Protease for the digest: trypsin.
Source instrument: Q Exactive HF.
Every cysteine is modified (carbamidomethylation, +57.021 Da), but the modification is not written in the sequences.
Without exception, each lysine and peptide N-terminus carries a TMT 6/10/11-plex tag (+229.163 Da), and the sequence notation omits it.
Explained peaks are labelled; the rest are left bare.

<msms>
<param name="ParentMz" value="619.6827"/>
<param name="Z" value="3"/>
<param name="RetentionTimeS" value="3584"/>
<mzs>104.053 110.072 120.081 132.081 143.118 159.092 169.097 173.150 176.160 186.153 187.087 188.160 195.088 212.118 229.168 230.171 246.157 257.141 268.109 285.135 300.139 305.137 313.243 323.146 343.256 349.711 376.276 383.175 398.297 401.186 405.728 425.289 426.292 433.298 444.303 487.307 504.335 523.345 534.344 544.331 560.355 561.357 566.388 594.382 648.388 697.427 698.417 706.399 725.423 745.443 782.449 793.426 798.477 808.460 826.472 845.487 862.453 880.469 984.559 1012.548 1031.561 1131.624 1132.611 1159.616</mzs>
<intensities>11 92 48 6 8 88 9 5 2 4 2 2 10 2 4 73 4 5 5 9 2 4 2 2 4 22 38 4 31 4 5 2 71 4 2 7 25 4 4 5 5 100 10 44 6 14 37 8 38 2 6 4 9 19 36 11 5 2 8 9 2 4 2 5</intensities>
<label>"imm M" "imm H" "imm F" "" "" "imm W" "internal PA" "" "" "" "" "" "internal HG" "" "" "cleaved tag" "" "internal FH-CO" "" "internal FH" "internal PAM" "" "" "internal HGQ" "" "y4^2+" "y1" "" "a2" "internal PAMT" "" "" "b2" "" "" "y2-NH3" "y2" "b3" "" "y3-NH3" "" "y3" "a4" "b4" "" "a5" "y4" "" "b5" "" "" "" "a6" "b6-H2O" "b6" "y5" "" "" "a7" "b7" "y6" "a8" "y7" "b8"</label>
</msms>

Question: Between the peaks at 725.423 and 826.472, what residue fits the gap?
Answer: The match is threonine (T): gap 101.049, residue mass 101.048.

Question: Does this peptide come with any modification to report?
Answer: No, nothing to report.

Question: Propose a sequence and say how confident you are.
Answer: PVPAMTWFHGQK - confident, 99%

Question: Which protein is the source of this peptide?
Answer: Titin (Ttn, A2ASS6), residues 32445 to 32456.

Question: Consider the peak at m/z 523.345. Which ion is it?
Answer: The peak at m/z 523.345 belongs to b3, i.e. the first 3 residues (PVP), charge 1+.